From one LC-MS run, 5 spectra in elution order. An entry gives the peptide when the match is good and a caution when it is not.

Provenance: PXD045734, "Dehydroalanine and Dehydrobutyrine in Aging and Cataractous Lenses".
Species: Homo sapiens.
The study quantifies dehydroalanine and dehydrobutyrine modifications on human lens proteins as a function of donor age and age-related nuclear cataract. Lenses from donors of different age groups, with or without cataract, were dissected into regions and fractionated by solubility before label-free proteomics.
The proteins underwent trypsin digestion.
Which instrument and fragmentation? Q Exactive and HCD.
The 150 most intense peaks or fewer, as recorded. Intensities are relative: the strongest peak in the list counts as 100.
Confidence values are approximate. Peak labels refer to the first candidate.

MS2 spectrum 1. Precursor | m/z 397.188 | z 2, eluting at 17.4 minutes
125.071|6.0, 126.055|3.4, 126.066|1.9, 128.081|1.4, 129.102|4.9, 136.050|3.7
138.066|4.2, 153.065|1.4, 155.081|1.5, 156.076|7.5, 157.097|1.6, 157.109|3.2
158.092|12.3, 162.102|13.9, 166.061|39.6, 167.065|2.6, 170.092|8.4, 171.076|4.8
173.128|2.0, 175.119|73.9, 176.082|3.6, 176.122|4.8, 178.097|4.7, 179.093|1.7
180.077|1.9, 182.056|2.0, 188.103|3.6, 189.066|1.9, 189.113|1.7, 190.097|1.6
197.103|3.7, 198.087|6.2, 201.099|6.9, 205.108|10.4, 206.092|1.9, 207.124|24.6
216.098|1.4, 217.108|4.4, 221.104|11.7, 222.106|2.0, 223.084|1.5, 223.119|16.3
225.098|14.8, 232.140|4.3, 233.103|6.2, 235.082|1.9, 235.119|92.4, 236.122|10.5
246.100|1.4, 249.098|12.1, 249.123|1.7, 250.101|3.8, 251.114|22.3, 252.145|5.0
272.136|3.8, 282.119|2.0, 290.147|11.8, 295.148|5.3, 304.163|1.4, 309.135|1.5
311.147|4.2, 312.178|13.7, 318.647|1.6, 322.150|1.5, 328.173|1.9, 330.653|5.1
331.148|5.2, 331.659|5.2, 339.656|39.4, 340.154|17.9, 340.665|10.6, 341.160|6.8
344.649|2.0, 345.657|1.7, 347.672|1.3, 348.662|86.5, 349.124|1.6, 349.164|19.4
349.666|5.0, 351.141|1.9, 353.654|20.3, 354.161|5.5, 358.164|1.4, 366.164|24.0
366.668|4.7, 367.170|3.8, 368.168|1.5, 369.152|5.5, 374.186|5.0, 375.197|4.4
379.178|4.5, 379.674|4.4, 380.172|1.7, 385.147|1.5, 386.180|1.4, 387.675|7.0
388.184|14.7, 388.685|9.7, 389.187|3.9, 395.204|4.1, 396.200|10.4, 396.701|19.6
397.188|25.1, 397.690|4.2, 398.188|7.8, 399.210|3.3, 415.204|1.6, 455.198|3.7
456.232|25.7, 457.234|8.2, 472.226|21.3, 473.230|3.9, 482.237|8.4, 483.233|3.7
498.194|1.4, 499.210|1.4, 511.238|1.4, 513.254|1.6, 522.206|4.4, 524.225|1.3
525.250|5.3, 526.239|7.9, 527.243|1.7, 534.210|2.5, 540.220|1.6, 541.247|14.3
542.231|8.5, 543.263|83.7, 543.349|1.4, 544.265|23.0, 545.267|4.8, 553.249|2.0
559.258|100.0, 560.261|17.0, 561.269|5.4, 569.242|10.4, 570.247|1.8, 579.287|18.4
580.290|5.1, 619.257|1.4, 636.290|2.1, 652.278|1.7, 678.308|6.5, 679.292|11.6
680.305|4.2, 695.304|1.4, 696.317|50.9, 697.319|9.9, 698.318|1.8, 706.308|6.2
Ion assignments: nothing assigned
Putative peptide: no confident match

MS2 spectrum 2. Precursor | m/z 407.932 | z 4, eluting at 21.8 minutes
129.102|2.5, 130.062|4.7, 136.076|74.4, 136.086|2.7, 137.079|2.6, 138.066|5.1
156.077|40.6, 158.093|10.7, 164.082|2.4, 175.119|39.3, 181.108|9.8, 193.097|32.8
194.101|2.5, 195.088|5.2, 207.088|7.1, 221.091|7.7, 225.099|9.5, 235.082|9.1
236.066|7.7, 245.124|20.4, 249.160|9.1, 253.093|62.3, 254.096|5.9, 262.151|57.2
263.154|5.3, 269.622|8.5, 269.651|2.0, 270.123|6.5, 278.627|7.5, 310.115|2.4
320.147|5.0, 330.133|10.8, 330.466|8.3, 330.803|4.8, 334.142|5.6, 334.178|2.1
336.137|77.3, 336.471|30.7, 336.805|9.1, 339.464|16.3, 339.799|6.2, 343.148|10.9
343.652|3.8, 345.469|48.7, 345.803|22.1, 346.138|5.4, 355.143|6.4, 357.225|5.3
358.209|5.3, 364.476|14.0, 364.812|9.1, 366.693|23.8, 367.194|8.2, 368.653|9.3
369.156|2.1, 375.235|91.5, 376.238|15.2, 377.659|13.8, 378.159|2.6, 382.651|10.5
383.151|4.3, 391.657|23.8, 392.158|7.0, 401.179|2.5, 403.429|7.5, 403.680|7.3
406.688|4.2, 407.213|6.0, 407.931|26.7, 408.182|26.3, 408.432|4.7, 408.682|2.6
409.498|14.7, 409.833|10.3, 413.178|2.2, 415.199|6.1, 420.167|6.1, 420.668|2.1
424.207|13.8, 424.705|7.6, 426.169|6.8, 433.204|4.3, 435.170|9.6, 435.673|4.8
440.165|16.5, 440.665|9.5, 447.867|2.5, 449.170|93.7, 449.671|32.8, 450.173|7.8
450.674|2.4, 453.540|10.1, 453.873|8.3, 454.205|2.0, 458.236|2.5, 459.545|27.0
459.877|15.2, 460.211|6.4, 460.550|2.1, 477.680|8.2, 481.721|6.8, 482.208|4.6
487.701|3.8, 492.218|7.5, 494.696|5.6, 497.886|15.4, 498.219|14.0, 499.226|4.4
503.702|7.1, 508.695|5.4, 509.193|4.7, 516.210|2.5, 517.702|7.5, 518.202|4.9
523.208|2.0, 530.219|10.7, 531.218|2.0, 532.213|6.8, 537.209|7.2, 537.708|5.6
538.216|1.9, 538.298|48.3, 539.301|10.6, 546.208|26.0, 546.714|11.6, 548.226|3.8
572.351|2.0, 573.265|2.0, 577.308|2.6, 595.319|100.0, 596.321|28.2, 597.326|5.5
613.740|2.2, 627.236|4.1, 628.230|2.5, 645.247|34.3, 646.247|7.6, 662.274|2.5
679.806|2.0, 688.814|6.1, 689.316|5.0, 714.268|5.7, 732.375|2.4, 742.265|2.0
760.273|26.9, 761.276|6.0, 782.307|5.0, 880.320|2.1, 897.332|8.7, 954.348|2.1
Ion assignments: 595.319: y5, 449.170: b7++, 375.235: y3, 136.076: imm(Y), 253.093: b2, 262.151: y2, 345.469: b8+++, 538.298: y4, 175.119: y1, 193.097: internal GY-CO, 449.671: b7++ isotope, 596.321: y5 isotope, 459.545: y11+++, 407.931: precursor++++, 408.182: precursor++++ isotope, 546.208: b9++, 391.657: b6++, 366.693: y6++, 345.803: b8+++ isotope, 245.124: y2-NH3, 440.165: b7-H2O++, 497.886: y12+++, 459.877: y11+++ isotope, 376.238: y3 isotope, 498.219: y12+++ isotope, 364.476: b9+++, 424.207: y7++, 546.714: b9++ isotope, 158.093: y1-NH3, 530.219: internal N[Deamidated]ERQ[Deamidated], 539.301: y4 isotope, 382.651: b6-H2O++, 225.099: a2, 440.665: b7-H2O++ isotope, 364.812: b9+++ isotope, 235.082: b2-H2O, 897.332: b7, 269.622: b4++, 367.194: y6++ isotope, 450.173: b7++ 2nd isotope, 236.066: b2-NH3, 221.091: internal GY, 424.705: y7++ isotope, 403.429: precursor-H2O++++, 517.702: b8++, 403.680: precursor-H2O++++ isotope, 537.209: b9-H2O++, 392.158: b6++ isotope, 481.721: y8++, 460.211: y11+++ 2nd isotope, 415.199: y7-H2O++, 688.814: y11++, 254.096: b2 isotope, 537.708: b9-H2O++ isotope, 334.142: b5++, 597.326: y5 2nd isotope, 508.695: b8-H2O++, 346.138: b8+++ 2nd isotope, 357.225: y3-H2O, 263.154: y2 isotope, 358.209: y3-NH3, 195.088: internal HG, 782.307: b6, 689.316: y11++ isotope, 518.202: b8++ isotope, 408.432: precursor++++ 2nd isotope, 509.193: b8-H2O++ isotope, 383.151: b6-H2O++ isotope, 408.682: precursor++++ 3rd isotope, 137.079: imm(Y) isotope, 577.308: y5-H2O, 401.179: internal N[Deamidated]ER, 194.101: internal GY-CO isotope, 450.674: b7++ 3rd isotope, 732.375: y6, 310.115: internal DHG, 334.178: internal GYI, 460.550: y11+++ 3rd isotope, 269.651: y4++, 679.806: y11-H2O++, 531.218: internal N[Deamidated]ERQ[Deamidated] isotope
Putative peptide: HN[Deamidated]ERQ[Deamidated]DDHGYISR
ID confidence: 95%
Could also be: none in contention
Calculated mass: 1627.6975 Da | Protein: Alpha-crystallin A chain (CRYAA, P02489) | Species: Homo sapiens

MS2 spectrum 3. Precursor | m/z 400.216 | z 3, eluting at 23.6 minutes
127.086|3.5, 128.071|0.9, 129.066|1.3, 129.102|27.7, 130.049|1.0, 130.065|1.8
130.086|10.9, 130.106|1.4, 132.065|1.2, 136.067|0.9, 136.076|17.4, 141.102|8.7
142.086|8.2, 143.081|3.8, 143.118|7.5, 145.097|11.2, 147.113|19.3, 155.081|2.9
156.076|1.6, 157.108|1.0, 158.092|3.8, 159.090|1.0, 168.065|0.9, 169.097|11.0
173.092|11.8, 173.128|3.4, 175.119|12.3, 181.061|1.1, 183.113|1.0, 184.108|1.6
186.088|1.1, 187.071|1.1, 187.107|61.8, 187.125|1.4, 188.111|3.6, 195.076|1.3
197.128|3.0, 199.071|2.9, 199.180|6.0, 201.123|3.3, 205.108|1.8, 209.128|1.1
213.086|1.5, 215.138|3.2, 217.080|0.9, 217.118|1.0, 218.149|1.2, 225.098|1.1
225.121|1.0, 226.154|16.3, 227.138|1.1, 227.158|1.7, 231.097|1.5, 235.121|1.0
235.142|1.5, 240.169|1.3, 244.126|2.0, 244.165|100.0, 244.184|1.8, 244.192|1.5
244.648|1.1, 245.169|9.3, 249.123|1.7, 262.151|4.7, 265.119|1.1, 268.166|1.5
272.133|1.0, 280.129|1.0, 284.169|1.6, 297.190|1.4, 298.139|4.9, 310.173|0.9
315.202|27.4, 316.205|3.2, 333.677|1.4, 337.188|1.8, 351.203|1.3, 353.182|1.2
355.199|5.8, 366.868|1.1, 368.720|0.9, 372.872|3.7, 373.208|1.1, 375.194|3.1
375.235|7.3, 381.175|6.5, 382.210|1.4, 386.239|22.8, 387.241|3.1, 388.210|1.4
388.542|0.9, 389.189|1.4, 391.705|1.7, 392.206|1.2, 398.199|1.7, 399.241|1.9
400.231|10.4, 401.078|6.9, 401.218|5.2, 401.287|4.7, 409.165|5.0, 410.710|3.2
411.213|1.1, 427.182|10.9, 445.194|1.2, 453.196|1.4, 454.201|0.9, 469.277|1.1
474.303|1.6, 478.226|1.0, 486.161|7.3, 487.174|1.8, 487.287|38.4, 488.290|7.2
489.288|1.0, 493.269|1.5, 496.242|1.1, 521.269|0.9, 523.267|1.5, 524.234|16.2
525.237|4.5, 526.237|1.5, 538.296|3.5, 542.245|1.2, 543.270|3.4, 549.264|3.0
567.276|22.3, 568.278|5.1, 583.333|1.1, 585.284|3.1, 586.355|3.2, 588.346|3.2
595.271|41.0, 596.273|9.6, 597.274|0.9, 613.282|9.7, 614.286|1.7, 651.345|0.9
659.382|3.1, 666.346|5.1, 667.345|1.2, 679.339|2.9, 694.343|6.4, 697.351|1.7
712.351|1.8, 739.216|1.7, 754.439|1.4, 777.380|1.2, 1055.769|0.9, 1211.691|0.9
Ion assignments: 244.165: y2, 595.271: b5-H2O, 487.287: y5, 129.102: y1-H2O, 315.202: y3, 386.239: y4, 147.113: y1, 226.154: y2-H2O, 524.234: b4-H2O, 173.092: internal TA, 145.097: internal TA-CO, 169.097: internal PA, 427.182: b3-H2O, 130.086: y1-NH3, 613.282: b5, 596.273: b5-H2O isotope, 141.102: internal PA-CO, 488.290: y5 isotope, 694.343: b6-H2O, 355.199: internal K[Carboxymethyl]PA, 298.139: b5-H2O++, 525.237: b4-H2O isotope, 143.081: internal AA, 173.128: internal VT-CO, 201.123: internal VT, 586.355: y6, 316.205: y3 isotope, 585.284: a5, 387.241: y4 isotope, 155.081: internal TA-H2O, 712.351: b6, 227.158: y2-H2O isotope, 398.199: b7-H2O++, 614.286: b5 isotope, 231.097: a2, 268.166: internal PAV, 235.142: y5-H2O++, 526.237: b4-H2O 2nd isotope, 754.439: y8, 297.190: y3-H2O, 542.245: b4, 445.194: b3, 469.277: y5-H2O, 227.138: y2-NH3, 183.113: internal VT-H2O, 368.720: y8-H2O++, 597.274: b5-H2O 2nd isotope
Putative peptide: EEK[Carboxymethyl]PAVTAAPK
ID confidence: 70%
Could also be: none in contention

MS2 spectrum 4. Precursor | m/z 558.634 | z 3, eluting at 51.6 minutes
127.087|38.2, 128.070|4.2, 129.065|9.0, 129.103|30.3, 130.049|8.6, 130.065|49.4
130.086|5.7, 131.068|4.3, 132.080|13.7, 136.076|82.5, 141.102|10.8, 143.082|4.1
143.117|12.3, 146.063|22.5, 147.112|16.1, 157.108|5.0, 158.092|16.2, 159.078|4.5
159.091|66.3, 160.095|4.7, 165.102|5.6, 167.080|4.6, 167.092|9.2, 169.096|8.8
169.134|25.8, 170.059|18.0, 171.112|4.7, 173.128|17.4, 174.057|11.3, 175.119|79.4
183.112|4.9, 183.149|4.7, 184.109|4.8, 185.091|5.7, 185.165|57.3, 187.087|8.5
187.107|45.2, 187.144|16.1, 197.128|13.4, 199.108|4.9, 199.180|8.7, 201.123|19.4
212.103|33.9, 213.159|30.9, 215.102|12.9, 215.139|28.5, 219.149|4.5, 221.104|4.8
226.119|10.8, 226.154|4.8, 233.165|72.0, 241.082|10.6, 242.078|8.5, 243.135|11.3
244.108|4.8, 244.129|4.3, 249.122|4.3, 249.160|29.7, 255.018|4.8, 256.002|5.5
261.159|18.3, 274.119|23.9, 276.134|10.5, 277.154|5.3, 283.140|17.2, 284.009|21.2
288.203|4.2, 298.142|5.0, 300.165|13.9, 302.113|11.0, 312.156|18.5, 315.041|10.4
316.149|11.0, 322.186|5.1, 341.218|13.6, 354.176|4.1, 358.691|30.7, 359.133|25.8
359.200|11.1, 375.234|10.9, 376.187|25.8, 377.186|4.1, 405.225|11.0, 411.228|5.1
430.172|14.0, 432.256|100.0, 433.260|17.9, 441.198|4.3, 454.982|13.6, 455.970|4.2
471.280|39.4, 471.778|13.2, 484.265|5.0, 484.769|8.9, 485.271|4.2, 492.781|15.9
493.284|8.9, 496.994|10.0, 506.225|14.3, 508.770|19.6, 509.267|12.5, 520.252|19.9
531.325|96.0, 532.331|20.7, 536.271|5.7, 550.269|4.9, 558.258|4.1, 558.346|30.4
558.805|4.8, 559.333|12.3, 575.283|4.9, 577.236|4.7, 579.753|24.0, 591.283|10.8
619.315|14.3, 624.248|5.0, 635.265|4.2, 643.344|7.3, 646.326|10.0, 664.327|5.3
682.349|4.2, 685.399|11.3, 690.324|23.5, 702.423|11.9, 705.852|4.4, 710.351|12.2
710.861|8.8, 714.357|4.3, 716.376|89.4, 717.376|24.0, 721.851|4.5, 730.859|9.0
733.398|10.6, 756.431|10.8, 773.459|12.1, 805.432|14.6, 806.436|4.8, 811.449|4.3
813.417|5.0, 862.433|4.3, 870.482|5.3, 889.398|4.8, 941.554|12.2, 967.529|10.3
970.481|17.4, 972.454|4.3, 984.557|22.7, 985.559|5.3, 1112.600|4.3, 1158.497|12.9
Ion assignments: 432.256: y4, 531.325: y5, 175.119: y1, 233.165: a2, 159.091: imm(W), 376.187: b3, 359.133: internal DWG, 690.324: b6, 984.557: y9, 532.331: y5 isotope, 261.159: b2, 433.260: y4 isotope, 283.140: internal APN, 158.092: y1-NH3, 492.781: y9++, 430.172: internal DWGA, 773.459: y7, 702.423: y6, 685.399: y6-NH3, 375.234: y3, 226.119: internal GAP, 756.431: y7-NH3, 967.529: y9-NH3, 493.284: y9++ isotope, 985.559: y9 isotope, 870.482: y8-NH3, 484.265: y9-NH3++, 157.108: y1-H2O, 160.095: imm(W) isotope, 972.454: b9, 244.129: internal VGS, 288.203: y2, 354.176: internal APNA
Putative peptide: FLDWGAPNAK[Carbamyl]VGSLR
ID confidence: 90%
Could also be: none in contention
Calculated mass: 1672.8685 Da | Protein: Gamma-crystallin B (CRYGB, P07316) | Species: Homo sapiens

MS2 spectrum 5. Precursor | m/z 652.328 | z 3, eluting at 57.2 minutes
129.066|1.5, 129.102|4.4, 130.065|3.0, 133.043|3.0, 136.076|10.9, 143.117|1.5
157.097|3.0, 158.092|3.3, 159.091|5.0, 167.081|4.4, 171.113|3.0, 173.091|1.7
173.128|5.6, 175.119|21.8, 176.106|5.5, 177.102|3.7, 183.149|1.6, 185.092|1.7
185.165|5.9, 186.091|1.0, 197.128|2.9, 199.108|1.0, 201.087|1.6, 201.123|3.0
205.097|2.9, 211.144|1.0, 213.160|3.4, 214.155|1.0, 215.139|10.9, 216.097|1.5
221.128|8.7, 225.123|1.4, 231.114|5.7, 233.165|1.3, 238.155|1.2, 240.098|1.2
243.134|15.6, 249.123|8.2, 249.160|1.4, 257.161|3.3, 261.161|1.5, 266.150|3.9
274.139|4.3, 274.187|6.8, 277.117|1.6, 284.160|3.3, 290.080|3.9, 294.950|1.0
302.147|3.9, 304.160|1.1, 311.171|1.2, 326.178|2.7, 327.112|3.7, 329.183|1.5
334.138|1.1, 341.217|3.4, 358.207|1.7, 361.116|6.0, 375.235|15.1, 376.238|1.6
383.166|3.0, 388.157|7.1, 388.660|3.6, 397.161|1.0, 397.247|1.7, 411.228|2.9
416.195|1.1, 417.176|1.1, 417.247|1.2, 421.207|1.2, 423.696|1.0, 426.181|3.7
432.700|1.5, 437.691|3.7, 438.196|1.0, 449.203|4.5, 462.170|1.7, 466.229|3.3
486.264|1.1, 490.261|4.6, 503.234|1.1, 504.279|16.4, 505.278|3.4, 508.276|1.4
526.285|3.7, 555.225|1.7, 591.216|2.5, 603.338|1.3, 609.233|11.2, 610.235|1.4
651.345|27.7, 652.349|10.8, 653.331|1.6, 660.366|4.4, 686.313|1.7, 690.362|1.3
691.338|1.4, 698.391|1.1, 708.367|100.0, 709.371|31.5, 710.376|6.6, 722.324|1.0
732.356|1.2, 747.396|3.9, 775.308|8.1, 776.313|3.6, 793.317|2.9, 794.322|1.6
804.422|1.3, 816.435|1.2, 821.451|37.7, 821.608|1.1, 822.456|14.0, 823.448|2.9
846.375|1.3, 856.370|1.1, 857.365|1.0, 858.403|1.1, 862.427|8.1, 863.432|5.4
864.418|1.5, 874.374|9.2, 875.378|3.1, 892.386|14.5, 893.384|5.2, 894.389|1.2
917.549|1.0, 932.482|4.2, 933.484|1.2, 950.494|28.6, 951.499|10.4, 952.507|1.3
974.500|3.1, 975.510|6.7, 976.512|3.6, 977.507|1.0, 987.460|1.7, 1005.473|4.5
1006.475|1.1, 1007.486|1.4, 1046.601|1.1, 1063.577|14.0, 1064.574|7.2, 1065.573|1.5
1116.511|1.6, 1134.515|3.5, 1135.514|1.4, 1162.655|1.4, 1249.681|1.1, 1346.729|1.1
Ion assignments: 708.367: y6, 821.451: y7, 709.371: y6 isotope, 950.494: y8, 175.119: y1, 504.279: y4, 243.134: internal LE, 375.235: y3, 892.386: b8, 1063.577: y9, 822.456: y7 isotope, 609.233: b5, 215.139: internal LE-CO, 951.499: y8 isotope, 874.374: b8-H2O, 221.128: a2, 249.123: b2, 775.308: b7-H2O, 1064.574: y9 isotope, 274.187: y2, 710.376: y6 2nd isotope, 361.116: internal AEC[Carbamidomethyl], 185.165: internal VL-CO, 231.114: b2-H2O, 173.128: internal TV-CO, 893.384: b8 isotope, 1005.473: b9, 449.203: b4, 167.081: internal PS-H2O, 932.482: y8-H2O, 290.080: internal EC[Carbamidomethyl], 302.147: b3-H2O, 266.150: internal PSV-H2O, 526.285: internal PSVLE, 177.102: internal GF-CO, 776.313: b7-H2O isotope, 1134.515: b10, 213.160: internal VL, 505.278: y4 isotope, 257.161: y2-NH3, 284.160: internal PSV, 158.092: y1-NH3, 875.378: b8-H2O isotope, 133.043: imm(C(cam)), 157.097: internal PS-CO, 201.123: internal TV, 171.113: internal LG, 411.228: y7++, 205.097: internal GF, 793.317: b7, 326.178: y5++, 987.460: b9-H2O, 397.247: internal PSVL, 185.092: internal PS, 173.091: internal TA, 358.207: y3-NH3, 376.238: y3 isotope, 1116.511: b10-H2O, 794.322: b7 isotope, 277.117: internal FE, 201.087: internal AE, 1065.573: y9 2nd isotope, 143.117: internal LG-CO, 610.235: b5 isotope, 225.123: internal LE-H2O, 691.338: y6-NH3, 1135.514: b10 isotope, 1162.655: y10, 1007.486: b9 2nd isotope, 804.422: y7-NH3, 690.362: y6-H2O, 952.507: y8 2nd isotope, 933.484: y8-H2O isotope, 421.207: a4, 894.389: b8 2nd isotope, 1249.681: y11, 1006.475: b9 isotope, 486.264: y4-H2O, 334.138: internal GFE, 1346.729: y12
Putative peptide: FTAEC[Carbamidomethyl]PSVLELGFETVR
ID confidence: 99%
Could also be: none in contention
Calculated mass: 1953.9506 Da | Protein: Beta-crystallin A4 (CRYBA4, P53673) | Species: Homo sapiens